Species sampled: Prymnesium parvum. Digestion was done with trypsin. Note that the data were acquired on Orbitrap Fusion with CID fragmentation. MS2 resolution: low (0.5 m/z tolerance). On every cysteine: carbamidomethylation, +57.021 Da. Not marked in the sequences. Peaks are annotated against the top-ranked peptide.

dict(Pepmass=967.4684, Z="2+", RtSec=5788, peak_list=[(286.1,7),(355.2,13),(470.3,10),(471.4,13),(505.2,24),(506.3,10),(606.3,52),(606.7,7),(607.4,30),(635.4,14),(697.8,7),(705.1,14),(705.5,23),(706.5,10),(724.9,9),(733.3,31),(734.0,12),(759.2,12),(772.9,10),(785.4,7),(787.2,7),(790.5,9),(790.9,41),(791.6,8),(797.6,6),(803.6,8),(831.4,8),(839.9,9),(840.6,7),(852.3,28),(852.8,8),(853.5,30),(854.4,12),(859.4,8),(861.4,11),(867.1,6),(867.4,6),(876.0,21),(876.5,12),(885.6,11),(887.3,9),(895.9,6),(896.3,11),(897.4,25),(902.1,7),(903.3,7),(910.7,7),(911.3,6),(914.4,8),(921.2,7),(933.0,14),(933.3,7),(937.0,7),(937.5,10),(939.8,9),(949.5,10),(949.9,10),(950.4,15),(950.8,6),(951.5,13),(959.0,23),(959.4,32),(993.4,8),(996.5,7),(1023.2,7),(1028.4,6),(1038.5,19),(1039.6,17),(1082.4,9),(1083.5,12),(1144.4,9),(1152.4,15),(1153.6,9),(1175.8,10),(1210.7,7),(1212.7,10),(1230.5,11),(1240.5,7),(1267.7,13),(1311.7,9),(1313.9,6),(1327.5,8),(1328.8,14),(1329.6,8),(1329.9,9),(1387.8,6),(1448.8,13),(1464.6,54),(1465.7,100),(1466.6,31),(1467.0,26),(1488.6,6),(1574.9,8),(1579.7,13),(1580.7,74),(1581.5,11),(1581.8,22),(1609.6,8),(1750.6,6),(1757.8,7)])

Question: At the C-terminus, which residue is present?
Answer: R, that is, arginine.

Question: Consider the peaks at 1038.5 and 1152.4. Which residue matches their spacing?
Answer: The distance between the peaks is 113.9, which fits the residue mass of asparagine (N), 114.0.

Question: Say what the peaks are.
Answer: y5 (505.2), y6 (606.3), y7 (705.5), y8 (852.3), y9 (1038.5), y10 (1152.4), y13 (1464.6), y13^2 (733.3), y14 (1579.7), y14^2 (790.5), y15^2 (839.9), b4 (355.2), b5 (470.3), b9 (896.3), b10 (1082.4), b12 (1328.8), b11-NH3 (1212.7), b12-NH3 (1311.7), prec-NH3^2 (959.4), y5 iso1 (506.3), y7 iso1 (706.5), y10 iso1 (1153.6)

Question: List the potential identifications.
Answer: {"AIAVDPTNNWFVTGSADR": "almost certain"}